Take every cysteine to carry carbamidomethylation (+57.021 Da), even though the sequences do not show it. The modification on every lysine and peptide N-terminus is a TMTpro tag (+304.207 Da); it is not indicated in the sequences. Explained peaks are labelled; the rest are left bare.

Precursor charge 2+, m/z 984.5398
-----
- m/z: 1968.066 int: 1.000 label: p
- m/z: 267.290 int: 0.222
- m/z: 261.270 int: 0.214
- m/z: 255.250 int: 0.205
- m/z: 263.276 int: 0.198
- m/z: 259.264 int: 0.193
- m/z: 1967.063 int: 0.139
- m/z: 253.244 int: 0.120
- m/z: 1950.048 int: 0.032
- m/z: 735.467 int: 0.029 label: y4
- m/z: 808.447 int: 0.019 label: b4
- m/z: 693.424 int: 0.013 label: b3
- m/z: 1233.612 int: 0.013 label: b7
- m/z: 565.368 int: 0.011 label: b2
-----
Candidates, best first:
1. FLQDYFDGNLK (probable)
Mods: only the fixed ones
Chemical formula: C80[13C]14H140N16[15N]4O25
Monoisotopic mass: 1967.0650 Da
Precursor mass error: +0.0 ppm
Explained intensity: 45%
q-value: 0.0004

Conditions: The sample was obtained from Cricetulus griseus. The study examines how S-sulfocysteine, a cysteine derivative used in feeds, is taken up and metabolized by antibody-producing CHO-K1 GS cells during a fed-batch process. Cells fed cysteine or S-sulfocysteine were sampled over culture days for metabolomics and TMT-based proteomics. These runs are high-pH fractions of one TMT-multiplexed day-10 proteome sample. Sample conditions: run type: fraction series; strain: CHO-K1 GS; material: cells; extract: tryptic peptides, high pH reversed-phase fraction; fraction: fraction 4. Proteolytic enzyme: trypsin. These spectra were measured on timsTOF Pro.